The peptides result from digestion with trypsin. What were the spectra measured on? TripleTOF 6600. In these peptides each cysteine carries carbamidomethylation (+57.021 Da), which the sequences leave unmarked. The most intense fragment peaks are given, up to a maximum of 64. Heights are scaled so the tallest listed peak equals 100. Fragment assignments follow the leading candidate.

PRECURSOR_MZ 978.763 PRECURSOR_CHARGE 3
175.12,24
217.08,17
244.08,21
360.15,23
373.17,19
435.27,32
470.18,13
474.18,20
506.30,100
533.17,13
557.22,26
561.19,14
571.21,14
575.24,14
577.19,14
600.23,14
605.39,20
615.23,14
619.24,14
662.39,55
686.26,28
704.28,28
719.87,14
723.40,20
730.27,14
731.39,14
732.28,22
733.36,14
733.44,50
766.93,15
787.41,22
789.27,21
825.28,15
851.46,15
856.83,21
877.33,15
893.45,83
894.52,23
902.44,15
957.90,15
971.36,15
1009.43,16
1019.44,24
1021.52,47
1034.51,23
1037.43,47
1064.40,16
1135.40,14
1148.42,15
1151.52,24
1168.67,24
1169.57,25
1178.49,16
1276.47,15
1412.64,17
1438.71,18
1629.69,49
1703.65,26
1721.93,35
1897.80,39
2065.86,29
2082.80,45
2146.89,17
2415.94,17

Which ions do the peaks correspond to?
- y1 +R, 175.12
- y3 +FL, 435.27
- y4 +A, 506.30
- y6 +GV, 662.39
- y7 +A, 733.44
- y8 +C, 893.45
- y9 +Q, 1021.52
- b2 +SE, 217.08
- b5 +AGE, 474.18
- b6 +T, 575.24
- b7 +E, 704.28
- b9 +FW, 1037.43
- b6-18, 557.22
- b7-18, 686.26
- a9, 1009.43

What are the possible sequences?
SEAGETEFWDQNEDQFQCAGVAFLR
Match confidence: 99%

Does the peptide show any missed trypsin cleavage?
None.

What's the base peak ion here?
Peak m/z 506.30 -> y4: the last 4 residues (AFLR), charge 1+.

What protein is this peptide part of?
Legumin B (LEGB, P09800), residues 66 to 90 (other genes whose proteins hold it: 1).

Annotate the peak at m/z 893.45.
The identity of the m/z 893.45 peak is y8: the last 8 residues (CAGVAFLR), charge 1+.